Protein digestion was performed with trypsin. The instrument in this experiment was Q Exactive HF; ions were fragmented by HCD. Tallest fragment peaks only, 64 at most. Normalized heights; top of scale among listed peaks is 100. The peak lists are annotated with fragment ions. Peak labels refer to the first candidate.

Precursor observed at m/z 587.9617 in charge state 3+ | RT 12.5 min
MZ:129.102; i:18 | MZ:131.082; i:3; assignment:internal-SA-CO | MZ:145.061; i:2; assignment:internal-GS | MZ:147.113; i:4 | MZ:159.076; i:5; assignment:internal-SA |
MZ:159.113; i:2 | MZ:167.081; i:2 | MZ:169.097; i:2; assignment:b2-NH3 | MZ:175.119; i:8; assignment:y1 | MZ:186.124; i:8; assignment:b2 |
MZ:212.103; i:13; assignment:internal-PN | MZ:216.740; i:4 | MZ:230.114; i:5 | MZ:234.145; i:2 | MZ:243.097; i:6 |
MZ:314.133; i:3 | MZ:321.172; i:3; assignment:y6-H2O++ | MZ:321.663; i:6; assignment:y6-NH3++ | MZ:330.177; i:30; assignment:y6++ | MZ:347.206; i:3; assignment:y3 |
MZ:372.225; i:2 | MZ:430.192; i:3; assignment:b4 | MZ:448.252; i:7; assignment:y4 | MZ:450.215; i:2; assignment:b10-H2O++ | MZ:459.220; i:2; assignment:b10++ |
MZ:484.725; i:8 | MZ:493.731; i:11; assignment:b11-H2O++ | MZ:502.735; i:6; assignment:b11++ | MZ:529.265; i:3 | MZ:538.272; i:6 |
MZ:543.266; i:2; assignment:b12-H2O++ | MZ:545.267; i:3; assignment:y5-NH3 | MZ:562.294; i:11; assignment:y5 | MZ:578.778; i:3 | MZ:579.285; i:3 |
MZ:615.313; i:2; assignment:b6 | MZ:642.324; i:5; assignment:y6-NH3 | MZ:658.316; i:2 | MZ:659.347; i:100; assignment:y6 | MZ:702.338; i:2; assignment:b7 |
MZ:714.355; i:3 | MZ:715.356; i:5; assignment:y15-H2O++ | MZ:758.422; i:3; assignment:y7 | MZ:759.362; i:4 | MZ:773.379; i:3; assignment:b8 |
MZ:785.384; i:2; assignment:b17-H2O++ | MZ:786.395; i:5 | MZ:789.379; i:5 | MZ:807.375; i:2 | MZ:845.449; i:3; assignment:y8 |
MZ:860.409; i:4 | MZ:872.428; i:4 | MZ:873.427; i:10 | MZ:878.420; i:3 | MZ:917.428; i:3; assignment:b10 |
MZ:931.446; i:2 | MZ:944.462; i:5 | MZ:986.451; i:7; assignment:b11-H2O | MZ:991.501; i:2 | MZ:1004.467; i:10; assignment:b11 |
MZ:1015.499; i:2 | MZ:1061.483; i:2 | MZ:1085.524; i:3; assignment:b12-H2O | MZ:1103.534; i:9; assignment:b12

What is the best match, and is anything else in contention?
GKEDKGSAGSSVPNTATR (very strong)

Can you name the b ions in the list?
b2, b4, b6, b7, b8, b10, b11 and b12.